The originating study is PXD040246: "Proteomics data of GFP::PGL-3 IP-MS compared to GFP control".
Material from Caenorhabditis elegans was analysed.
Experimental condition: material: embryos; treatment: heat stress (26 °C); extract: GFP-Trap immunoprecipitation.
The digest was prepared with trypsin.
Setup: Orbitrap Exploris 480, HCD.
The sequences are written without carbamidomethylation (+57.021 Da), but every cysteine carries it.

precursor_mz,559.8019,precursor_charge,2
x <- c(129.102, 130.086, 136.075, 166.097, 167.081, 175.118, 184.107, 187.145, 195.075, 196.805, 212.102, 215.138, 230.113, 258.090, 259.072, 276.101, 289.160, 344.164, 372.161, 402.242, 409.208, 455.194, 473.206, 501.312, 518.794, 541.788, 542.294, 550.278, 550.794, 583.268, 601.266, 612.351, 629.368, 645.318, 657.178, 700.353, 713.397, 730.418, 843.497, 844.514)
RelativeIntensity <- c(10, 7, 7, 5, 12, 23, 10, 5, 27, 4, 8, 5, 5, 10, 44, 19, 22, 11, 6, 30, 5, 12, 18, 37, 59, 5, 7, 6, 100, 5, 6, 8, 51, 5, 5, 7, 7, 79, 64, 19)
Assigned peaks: 550.794 = prec-H2O++ | 730.418 = y6+ | 843.497 = y7+ | 629.368 = y5+ | 259.072 = b2-NH3+ | 501.312 = y4+ | 402.242 = y3+ | 175.118 = y1+ | 289.160 = y2+ | 276.101 = b2+ | 473.206 = b4-NH3+ | 258.090 = b2-H2O+ | 612.351 = y5-NH3+ | 212.102 = b2-CH4SO+ | 713.397 = y6-NH3+ | 601.266 = b5-NH3+ | 372.161 = b3-NH3+ | 215.138 = internal IT | 230.113 = internal TQ | 187.145 = internal IT-CO
Possible identities:
1) QM[Oxidation]ITQVINR	near certain, 99%
Calculated mass: 1117.5914 Da | Precursor error: -1.9 ppm | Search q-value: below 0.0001 | Source protein: K Homology domain-containing protein (fubl-2, Q23487) | Organism: Caenorhabditis elegans